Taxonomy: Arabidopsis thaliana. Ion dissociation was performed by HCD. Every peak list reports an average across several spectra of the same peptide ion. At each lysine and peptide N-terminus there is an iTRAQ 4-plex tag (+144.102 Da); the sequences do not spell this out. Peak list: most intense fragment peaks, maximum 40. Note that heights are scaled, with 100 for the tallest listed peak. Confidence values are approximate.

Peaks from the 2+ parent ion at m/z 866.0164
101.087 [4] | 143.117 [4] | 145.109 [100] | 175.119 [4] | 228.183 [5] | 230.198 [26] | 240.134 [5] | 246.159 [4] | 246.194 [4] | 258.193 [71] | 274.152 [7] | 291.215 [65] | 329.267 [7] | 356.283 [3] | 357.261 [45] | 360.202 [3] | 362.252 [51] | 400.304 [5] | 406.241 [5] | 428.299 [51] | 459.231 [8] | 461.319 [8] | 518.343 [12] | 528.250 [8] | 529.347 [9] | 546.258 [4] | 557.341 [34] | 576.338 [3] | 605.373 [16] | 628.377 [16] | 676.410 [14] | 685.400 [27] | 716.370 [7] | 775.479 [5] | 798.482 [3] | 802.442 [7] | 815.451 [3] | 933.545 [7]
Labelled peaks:
* 145.109 = intact tag
* 230.198 = a1
* 258.193 = b1
* 291.215 = y1
* 329.267 = a2
* 357.261 = b2
* 362.252 = y2
* 400.304 = a3
* 428.299 = b3
* 461.319 = y3
* 518.343 = y4
* 529.347 = a4
* 557.341 = b4
* 605.373 = y5
* 628.377 = b5
* 676.410 = y6
* 685.400 = b6
* 775.479 = y7
* 798.482 = b7
* 933.545 = y9
Peptide call: LVAEAGIGTVASGVAK [near certain, 99%]
Mods: only the fixed ones | Theoretical neutral mass: 1730.0182 Da | Share of listed intensity explained: 87% | Bond coverage: 14 of 15 | Protein match: Ferredoxin-dependent glutamate synthase 1, chloroplastic/mitochondrial (GLU1, Q9ZNZ7) | Protein positions: 1135-1150 | Order taken from the database: G8-T9